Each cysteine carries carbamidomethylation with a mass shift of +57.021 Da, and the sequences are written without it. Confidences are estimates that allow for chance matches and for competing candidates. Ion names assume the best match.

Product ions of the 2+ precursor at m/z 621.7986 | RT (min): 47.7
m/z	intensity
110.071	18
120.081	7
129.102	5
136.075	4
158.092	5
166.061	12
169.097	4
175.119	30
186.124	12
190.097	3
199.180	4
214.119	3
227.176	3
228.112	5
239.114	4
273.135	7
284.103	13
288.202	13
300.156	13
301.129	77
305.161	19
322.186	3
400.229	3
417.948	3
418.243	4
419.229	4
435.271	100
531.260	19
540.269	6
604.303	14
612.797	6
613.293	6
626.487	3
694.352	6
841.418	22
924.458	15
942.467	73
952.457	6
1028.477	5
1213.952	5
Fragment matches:
175.119 → y1 +R
288.202 → y2 +L
694.352 → y5 +YNE
841.418 → y6 +F
942.467 → y7 +T
540.269 → y8²⁺ +H
301.129 → b2 +YH
158.092 → y1-NH3
924.458 → y7-H2O
531.260 → y8-H2O²⁺
273.135 → a2
612.797 → precursor-H2O²⁺
239.114 → int HT
110.071 → H immonium
120.081 → F immonium
136.075 → Y immonium
What it could be: {"YHTFYNELR": 0.99}
Chemical formula: C58H79N15O16
Mass error: -0.2 ppm
Bond coverage: 6 of 8
Protein: Beta-actin-like protein 2 (ACTBL2, Q562R1)
Position in protein: 88-96
Taxon: Homo sapiens
Neutral mass: 1241.583 Da

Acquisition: The sample was sourced from Homo sapiens. The peptide ions were fragmented by HCD.